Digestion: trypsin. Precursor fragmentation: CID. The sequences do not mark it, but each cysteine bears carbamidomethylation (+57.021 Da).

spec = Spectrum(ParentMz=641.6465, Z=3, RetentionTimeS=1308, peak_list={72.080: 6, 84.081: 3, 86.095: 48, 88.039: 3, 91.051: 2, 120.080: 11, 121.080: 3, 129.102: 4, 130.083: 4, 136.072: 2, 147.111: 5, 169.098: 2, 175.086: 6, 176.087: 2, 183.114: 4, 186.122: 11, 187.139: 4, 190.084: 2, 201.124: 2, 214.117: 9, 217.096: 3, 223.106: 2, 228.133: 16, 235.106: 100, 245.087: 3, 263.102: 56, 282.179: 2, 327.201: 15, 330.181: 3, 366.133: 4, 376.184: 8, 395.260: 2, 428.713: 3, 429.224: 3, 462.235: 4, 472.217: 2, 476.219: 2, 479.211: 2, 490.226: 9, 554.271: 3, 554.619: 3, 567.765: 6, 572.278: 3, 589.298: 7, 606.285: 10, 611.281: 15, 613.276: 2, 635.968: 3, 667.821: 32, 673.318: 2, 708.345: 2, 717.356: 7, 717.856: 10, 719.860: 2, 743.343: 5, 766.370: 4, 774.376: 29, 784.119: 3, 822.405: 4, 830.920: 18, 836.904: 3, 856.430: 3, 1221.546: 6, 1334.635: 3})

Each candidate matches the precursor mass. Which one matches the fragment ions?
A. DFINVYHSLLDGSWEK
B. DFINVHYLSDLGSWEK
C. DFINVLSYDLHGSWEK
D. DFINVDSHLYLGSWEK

DFINVLSYDLHGSWEK, candidate C. Count of matched b and y ions: 12 for A, 12 for B, 18 for C and 12 for D.

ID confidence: 0.99
Fragment matches: 72.080 (imm V), 84.081 (imm K-17), 86.095 (imm L/I), 88.039 (a1), 120.080 (imm F), 129.102 (y1-18), 147.111 (y1), 183.114 (internal-LS-18), 186.122 (internal-NV-28), 201.124 (internal-LS), 214.117 (internal-NV), 223.106 (y3-17^2+), 228.133 (internal-IN), 235.106 (a2), 263.102 (b2), 327.201 (internal-INV), 376.184 (b3), 428.713 (y7^2+), 462.235 (y3), 472.217 (b4-18), 479.211 (internal-LSYD), 490.226 (b4), 567.765 (y9^2+), 572.278 (b5-17), 589.298 (b5), 606.285 (y5), 611.281 (y10^2+), 635.968 (p-17^3+), 667.821 (y11^2+), 708.345 (y12-18^2+), 717.356 (y12^2+), 717.856 (y12^2+ 13C), 743.343 (y6), 774.376 (y13^2+), 822.405 (y14-17^2+), 830.920 (y14^2+), 856.430 (y7), 1221.546 (y10), 1334.635 (y11)